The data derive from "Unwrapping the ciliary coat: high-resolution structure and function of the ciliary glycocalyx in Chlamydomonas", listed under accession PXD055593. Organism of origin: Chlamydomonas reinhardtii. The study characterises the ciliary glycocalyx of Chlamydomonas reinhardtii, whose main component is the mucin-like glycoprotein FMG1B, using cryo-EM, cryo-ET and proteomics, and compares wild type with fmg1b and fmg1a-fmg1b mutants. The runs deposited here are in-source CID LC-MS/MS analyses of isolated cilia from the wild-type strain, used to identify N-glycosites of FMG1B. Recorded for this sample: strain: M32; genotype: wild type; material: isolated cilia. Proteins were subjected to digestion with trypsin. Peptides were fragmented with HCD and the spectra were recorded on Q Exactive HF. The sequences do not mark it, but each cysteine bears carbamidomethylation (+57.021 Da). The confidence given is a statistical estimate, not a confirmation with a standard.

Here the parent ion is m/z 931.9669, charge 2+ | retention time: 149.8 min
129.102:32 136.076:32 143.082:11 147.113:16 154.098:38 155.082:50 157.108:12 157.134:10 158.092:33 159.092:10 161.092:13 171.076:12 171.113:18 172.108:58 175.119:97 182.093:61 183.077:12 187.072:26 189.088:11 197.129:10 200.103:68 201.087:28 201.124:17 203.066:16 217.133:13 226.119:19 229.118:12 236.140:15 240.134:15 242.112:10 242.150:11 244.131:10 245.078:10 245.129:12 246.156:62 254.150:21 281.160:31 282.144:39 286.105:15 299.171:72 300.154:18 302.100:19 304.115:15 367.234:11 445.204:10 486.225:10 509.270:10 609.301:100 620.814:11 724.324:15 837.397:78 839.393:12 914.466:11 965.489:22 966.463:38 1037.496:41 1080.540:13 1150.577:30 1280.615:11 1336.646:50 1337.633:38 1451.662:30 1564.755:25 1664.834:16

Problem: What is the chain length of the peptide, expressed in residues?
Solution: The peptide is 17 residues long.

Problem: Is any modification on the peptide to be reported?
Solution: No, nothing to report.

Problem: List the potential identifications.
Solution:
1. QAVLDGELAELDSFEAR [99%]

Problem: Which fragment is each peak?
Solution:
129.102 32 unknown
136.076 32 unknown
143.082 11 unknown
147.113 16 unknown
154.098 38 unknown
155.082 50 unknown
157.108 12 y1-H2O
157.134 10 unknown
158.092 33 y1-NH3
159.092 10 unknown
161.092 13 unknown
171.076 12 unknown
171.113 18 int(AV)
172.108 58 a2
175.119 97 y1
182.093 61 b2-H2O
183.077 12 b2-NH3
187.072 26 int(GE)
189.088 11 unknown
197.129 10 unknown
200.103 68 b2
201.087 28 int(AE)
201.124 17 int(LD-CO)
203.066 16 int(DS)
217.133 13 unknown
226.119 19 unknown
229.118 12 int(LD)
236.140 15 unknown
240.134 15 unknown
242.112 10 unknown
242.150 11 unknown
244.131 10 unknown
245.078 10 unknown
245.129 12 unknown
246.156 62 y2
254.150 21 unknown
281.160 31 b3-H2O
282.144 39 b3-NH3
286.105 15 unknown
299.171 72 b3
300.154 18 int(GEL)
302.100 19 int(DGE)
304.115 15 unknown
367.234 11 unknown
445.204 10 unknown
486.225 10 unknown
509.270 10 b5-H2O
609.301 100 y5
620.814 11 unknown
724.324 15 y6
837.397 78 y7
839.393 12 unknown
914.466 11 unknown
965.489 22 unknown
966.463 38 y8
1037.496 41 y9
1080.540 13 unknown
1150.577 30 y10
1280.615 11 unknown
1336.646 50 y12
1337.633 38 unknown
1451.662 30 y13
1564.755 25 y14
1664.834 16 unknown

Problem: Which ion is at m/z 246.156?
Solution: That peak, m/z 246.156, is y2: the last 2 residues (AR), charge 1+.

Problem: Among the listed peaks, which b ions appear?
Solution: b2 and b3.

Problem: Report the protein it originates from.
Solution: Uncharacterized protein (CHLRE_01g009800v5, A8JCZ9), residues 402 to 418.